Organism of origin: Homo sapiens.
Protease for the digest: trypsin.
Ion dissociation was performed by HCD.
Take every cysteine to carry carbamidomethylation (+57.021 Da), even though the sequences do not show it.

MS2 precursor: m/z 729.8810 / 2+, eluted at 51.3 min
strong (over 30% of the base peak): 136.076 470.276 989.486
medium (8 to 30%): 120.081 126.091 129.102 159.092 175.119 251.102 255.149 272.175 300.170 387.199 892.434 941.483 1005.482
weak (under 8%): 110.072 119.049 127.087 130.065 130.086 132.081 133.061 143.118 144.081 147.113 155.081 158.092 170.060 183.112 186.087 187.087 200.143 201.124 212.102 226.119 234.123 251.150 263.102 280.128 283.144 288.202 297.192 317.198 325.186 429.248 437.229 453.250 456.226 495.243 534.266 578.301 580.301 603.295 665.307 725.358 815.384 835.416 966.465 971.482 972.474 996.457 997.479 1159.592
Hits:
1. WLK(+42.01)PGGLMFPDR	0.99
Modified residues: acetylation on K3
Precursor mass error: -1.0 ppm
Explained intensity: 61%
Bonds covered: 8 of 11
From protein: Protein arginine N-methyltransferase 8 (PRMT8, Q9NR22)
Location: 207-218
Protein's organism: Homo sapiens
Observed mass: 1457.747 Da
Peaks accounted for: 120.081 immonium F; 126.091 immonium K(ac)-NH3; 127.087 internal PG-CO; 143.118 immonium K(ac); 155.081 internal PG; 158.092 y1-NH3; 159.092 immonium W; 175.119 y1; 212.102 internal PGG; 272.175 a2; 300.170 b2; 325.186 internal K(+42.01)PG; 387.199 y3; 453.250 b3-NH3; 456.226 internal PGGLM; 470.276 b3; 495.243 y9++; 534.266 y4; 580.301 y10++; 603.295 internal PGGLMF; 665.307 y5; 835.416 y7; 892.434 y8; 971.482 y9-H2O; 989.486 y9; 1159.592 y10